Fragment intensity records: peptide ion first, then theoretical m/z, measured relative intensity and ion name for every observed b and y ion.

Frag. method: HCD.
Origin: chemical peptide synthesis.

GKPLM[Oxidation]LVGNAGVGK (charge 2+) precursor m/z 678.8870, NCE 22
	147.113 / 2.0 = y1
	186.124 / 14.0 = b2
	204.134 / 10.0 = y2
	303.203 / 2.0 = y3
	360.224 / 2.0 = y4
	396.261 / 2.0 = b4
	431.261 / 1.0 = y5
	543.296 / 2.0 = b5
	577.324 / 1.0 = b12 2+
	586.329 / 100.0 = y12 2+
	602.326 / 10.0 = y7
	656.380 / 3.0 = b6
	701.394 / 5.0 = y8
	755.448 / 5.0 = b7
	814.478 / 4.0 = y9
	961.514 / 4.0 = y10
	997.550 / 1.0 = b10
	1054.571 / 1.0 = b11
	1074.598 / 2.0 = y11
	1153.640 / 6.0 = b12
	1171.650 / 12.0 = y12
	1210.661 / 2.0 = b13

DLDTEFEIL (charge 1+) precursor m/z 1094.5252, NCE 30
	229.118 / 77.0 = b2
	245.186 / 25.0 = y2
	344.145 / 67.0 = b3
	445.193 / 52.0 = b4
	574.235 / 100.0 = b5
	721.304 / 63.0 = b6
	850.346 / 50.0 = b7

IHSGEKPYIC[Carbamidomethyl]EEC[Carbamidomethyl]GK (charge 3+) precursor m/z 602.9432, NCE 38
	147.113 / 14.0 = y1
	204.134 / 26.0 = y2
	251.150 / 100.0 = b2
	338.182 / 9.0 = b3
	364.165 / 59.0 = y3
	391.644 / 2.0 = y6 2+
	395.204 / 1.0 = b4
	456.732 / 5.0 = b8 2+
	493.208 / 23.0 = y4
	524.246 / 6.0 = b5
	578.244 / 7.0 = y9 2+
	622.250 / 21.0 = y5
	642.292 / 7.0 = y10 2+
	652.341 / 5.0 = b6
	735.324 / 2.0 = y12 2+
	778.840 / 8.0 = y13 2+
	782.281 / 62.0 = y6
	895.365 / 30.0 = y7
	912.457 / 3.0 = b8
	1058.428 / 14.0 = y8
	1155.481 / 49.0 = y9
	1283.576 / 1.0 = y10

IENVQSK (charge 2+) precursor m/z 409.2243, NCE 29
	147.113 / 15.0 = y1
	234.145 / 22.0 = y2
	243.134 / 33.0 = b2
	357.177 / 6.0 = b3
	362.203 / 29.0 = y3
	461.272 / 21.0 = y4
	575.315 / 92.0 = y5
	704.357 / 100.0 = y6